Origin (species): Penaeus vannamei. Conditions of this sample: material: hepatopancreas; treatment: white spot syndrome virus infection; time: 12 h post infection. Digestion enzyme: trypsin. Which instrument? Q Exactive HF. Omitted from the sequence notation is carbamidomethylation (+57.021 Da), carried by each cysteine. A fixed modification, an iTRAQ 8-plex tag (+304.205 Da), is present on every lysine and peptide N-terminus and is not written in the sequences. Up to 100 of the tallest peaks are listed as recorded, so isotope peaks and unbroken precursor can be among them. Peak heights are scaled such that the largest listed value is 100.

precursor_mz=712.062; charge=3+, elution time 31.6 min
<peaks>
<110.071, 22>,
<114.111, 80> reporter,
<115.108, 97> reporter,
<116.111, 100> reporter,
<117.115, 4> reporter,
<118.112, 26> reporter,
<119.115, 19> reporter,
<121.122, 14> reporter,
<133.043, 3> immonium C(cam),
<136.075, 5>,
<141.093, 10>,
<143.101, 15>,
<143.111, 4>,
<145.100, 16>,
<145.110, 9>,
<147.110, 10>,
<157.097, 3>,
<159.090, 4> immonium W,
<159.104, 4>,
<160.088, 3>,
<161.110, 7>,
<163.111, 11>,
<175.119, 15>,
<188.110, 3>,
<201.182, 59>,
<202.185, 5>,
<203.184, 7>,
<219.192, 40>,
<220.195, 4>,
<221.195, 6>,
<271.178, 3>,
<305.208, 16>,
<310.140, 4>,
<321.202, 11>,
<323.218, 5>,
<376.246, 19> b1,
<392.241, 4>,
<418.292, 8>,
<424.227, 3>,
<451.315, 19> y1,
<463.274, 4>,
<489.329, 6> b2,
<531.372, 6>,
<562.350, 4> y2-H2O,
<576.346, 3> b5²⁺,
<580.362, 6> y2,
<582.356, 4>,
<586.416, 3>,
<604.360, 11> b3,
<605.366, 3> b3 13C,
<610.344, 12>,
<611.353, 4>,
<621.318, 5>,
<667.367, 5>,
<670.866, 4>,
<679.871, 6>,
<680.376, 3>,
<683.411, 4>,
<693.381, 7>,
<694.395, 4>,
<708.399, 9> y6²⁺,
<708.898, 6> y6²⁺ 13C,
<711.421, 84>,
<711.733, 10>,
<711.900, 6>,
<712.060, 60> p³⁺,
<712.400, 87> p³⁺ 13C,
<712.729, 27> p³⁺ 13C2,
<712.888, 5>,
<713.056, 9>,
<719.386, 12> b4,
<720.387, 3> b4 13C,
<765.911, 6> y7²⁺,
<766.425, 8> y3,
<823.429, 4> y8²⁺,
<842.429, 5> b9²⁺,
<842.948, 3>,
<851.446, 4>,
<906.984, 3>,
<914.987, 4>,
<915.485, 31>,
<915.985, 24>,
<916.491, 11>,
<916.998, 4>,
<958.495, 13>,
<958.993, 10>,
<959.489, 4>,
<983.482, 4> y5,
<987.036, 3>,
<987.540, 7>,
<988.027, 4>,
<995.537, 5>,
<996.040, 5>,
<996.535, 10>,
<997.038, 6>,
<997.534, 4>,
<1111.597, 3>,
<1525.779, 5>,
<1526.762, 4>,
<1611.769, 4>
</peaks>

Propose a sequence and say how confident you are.
ALDDKGCWEK
Certainty: 99%

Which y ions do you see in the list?
y1, y2, y3, y5, y6, y7 and y8.

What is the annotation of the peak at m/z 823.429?
That peak, m/z 823.429, is y8²⁺: the last 8 residues (DDKGCWEK), charge 2+.

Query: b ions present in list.
b1, b2, b3, b4, b5 and b9.

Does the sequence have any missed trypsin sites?
1: after K5.